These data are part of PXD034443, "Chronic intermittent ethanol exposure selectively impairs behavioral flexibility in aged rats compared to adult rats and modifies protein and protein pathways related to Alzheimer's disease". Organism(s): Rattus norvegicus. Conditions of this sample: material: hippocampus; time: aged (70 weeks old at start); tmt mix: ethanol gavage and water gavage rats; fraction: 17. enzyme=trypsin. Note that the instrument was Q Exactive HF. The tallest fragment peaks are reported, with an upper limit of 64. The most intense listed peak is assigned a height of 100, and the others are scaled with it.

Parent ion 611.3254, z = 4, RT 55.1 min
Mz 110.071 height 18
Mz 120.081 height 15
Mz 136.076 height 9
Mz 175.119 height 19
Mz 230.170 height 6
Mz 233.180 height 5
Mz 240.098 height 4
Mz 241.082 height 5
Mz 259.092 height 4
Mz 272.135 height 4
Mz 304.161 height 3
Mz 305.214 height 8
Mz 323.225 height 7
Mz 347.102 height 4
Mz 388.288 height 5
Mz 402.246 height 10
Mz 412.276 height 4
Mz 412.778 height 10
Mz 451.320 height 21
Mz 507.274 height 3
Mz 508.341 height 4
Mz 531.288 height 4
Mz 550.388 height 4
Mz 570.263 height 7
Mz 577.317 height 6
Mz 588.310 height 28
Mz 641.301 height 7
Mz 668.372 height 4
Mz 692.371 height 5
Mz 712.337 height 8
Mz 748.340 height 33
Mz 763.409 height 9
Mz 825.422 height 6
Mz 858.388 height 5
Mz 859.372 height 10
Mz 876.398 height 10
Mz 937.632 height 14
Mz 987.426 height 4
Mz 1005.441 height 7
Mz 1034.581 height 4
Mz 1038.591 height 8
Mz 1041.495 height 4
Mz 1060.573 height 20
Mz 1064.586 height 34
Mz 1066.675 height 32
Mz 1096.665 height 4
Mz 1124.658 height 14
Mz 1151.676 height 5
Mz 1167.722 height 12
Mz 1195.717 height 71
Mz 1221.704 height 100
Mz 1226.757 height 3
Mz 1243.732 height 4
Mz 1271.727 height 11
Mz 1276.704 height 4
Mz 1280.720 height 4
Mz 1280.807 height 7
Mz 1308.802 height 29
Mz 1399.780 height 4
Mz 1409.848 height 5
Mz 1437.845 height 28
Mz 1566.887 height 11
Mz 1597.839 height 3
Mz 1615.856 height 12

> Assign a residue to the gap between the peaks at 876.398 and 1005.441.
The gap comes to 129.043. The residue that fits is glutamate (E), residue mass 129.043.

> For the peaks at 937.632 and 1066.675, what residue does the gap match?
Observed 129.043, residue mass 129.043, matched to glutamate (E).

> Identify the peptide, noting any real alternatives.
- [+304.2071]-SK[+304.2071]IEELEEQC[+57.0215]GEINR, 0.99

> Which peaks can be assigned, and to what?
175.12 y1
241.08 int. EE-H2O
259.09 int. EE
272.14 y2-NH3
305.21 whole tag
347.10 int. C[+57.0215]GE
402.25 y3
412.78 b2²⁺
531.29 y4
588.31 y5
748.34 y6
858.39 y7-H2O
859.37 y7-NH3
876.40 y7
937.63 b3
987.43 y8-H2O
1005.44 y8
1066.68 b4
1167.72 a5
1195.72 b5
1280.81 a6
1308.80 b6
1409.85 a7
1437.85 b7
1566.89 b8

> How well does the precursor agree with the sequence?
The computed m/z is 611.3252; the error is therefore +0.3 ppm.

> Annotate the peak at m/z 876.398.
Assignment for m/z 876.398: y7, i.e. the last 7 residues (QCGEINR), charge 1+.

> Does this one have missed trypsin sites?
No cut occurred after K2, so the count is 1.